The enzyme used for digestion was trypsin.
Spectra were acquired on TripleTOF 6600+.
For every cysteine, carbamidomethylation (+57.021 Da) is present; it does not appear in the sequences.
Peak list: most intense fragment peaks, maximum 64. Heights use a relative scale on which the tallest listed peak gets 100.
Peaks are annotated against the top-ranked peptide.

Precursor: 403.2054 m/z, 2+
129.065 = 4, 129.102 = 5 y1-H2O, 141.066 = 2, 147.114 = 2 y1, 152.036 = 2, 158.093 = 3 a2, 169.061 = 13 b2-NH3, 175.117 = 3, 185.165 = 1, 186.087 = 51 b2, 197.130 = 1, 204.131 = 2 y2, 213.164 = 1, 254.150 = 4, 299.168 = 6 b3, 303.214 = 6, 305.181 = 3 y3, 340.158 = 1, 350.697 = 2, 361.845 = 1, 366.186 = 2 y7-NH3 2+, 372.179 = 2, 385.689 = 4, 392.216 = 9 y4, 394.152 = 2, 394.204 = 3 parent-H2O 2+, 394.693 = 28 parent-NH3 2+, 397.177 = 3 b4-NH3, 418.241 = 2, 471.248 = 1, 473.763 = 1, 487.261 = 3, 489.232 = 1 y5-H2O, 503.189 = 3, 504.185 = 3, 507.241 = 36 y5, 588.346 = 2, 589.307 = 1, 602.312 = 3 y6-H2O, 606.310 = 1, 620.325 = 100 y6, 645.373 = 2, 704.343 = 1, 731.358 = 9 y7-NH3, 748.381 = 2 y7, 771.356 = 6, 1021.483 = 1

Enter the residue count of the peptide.
It contains 8 residues.

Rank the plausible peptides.
GQIDSTGK
Reliability: very strong, 99%

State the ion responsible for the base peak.
m/z 620.325 represents y6, namely the last 6 residues (IDSTGK), charge 1+.